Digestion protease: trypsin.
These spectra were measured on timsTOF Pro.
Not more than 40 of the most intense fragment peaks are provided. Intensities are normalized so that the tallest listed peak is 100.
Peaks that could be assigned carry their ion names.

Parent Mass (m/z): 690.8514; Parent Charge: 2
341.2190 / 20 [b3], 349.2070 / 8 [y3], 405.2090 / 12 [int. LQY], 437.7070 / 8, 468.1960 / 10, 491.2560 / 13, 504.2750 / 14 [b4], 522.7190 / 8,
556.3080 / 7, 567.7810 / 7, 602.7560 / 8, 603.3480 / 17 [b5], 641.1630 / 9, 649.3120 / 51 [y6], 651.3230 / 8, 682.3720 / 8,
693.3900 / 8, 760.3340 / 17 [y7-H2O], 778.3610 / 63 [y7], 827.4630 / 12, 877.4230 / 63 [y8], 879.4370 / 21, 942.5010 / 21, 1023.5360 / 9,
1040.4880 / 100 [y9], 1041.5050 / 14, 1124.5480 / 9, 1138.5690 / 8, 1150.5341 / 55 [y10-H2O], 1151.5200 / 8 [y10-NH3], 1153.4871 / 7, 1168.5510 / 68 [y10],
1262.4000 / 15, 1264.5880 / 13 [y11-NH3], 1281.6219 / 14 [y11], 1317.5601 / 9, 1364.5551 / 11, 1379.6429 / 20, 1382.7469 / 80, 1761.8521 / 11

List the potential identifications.
VLQYVEGNETTK
Confidence: confident, 99%
Lower-ranked matches: none in contention

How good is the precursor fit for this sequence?
Error in ppm: -3.6 (calculated m/z 690.8539).

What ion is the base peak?
It is y9 at m/z 1040.4880: the last 9 residues (YVEGNETTK), charge 1+.

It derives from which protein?
Amino acid permease (BKM63_18350, A0A1J7CH15), residues 485 to 496 (not unique: other genes encoding it, 1).